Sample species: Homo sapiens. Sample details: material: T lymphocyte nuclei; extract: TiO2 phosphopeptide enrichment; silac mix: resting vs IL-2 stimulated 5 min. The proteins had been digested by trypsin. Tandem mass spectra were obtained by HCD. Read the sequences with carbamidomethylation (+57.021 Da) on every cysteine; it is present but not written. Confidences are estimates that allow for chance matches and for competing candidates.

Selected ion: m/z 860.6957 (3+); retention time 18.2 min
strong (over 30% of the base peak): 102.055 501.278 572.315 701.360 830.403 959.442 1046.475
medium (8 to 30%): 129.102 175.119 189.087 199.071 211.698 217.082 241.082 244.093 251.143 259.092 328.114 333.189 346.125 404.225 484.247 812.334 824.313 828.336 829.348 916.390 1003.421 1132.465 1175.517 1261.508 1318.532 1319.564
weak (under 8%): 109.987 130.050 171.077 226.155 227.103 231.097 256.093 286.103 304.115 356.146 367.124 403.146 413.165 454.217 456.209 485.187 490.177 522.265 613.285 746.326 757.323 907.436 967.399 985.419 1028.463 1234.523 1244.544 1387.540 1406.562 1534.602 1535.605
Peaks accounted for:
m/z 175.119: y1
m/z 333.189: y3
m/z 404.225: y4
m/z 501.278: y5
m/z 251.143: y5 2+
m/z 572.315: y6
m/z 701.360: y7
m/z 830.403: y8
m/z 959.442: y9
m/z 1046.475: y10
m/z 1175.517: y11
m/z 1319.564: y13
m/z 226.155: b2
m/z 613.285: b5
m/z 916.390: b8
m/z 1003.421: b9
m/z 1132.465: b10
m/z 1261.508: b11
m/z 1318.532: b12
m/z 1534.602: b14
m/z 1028.463: y10-H2O
m/z 1244.544: y12-H2O
m/z 812.334: b7-NH3
m/z 985.419: b9-H2O
m/z 1387.540: b13-H2O
m/z 189.087: ES-CO internal
m/z 199.071: ES-H2O internal
m/z 217.082: ES internal
m/z 227.103: PE internal
m/z 231.097: EE-CO internal
m/z 241.082: EE-H2O internal
m/z 259.092: EE internal
m/z 286.103: SES-H2O internal
m/z 304.115: SES internal
m/z 328.114: EES-H2O internal
m/z 346.125: EES internal
m/z 356.146: PEE internal
m/z 403.146: SEEG internal
m/z 485.187: PEEE internal
m/z 102.055: Imm-E
m/z 1535.605: b14 isotope
Suggested sequence: KPEEESESSEEGSESEEEAPAGTR
Est. probability: 0.99
Modifications: none
Calculated mass: 2579.0631 Da
Precursor mass error: +0.9 ppm
Cleavages seen: 17 of 23
Protein match: Treacle protein (TCOF1, Q13428)
Organism: Homo sapiens
Precursor neutral mass: 2579.065 Da